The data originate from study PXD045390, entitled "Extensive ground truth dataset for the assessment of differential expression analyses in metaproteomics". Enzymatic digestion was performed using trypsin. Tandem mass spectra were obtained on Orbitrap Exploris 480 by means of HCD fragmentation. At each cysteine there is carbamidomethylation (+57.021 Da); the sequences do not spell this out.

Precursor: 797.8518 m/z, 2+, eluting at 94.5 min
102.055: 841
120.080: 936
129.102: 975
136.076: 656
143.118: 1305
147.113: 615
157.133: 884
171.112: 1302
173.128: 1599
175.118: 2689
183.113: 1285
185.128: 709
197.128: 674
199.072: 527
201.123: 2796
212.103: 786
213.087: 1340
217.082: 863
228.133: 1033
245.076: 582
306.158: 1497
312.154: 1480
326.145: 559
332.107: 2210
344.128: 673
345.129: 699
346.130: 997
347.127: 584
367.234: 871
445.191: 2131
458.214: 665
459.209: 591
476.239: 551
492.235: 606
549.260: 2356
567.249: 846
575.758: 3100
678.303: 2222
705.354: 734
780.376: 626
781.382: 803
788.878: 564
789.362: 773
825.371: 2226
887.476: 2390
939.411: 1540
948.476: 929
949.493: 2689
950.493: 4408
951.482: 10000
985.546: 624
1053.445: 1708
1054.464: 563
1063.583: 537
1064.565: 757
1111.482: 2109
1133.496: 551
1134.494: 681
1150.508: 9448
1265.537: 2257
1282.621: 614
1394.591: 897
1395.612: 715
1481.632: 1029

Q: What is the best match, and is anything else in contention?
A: LSEDPNNFEGWMR, near certain

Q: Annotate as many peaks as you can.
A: {"y1+": 175.118, "y2+": 306.158, "y3+": 492.235, "y4+": 549.260, "y5+": 678.303, "y6+": 825.371, "y7+": 939.411, "y8+": 1053.445, "y9+": 1150.508, "y9++": 575.758, "y10+": 1265.537, "y11+": 1394.591, "b2+": 201.123, "b4+": 445.191, "y9-NH3++": 567.249, "b2-H2O+": 183.113, "b3-H2O+": 312.154, "a2+": 173.128, "int. SE-H2O": 199.072, "int. PN": 212.103, "int. DP": 213.087, "int. SE": 217.082, "int. ED": 245.076, "int. PNN": 326.145, "int. SED": 332.107, "imm E": 102.055, "imm F": 120.080}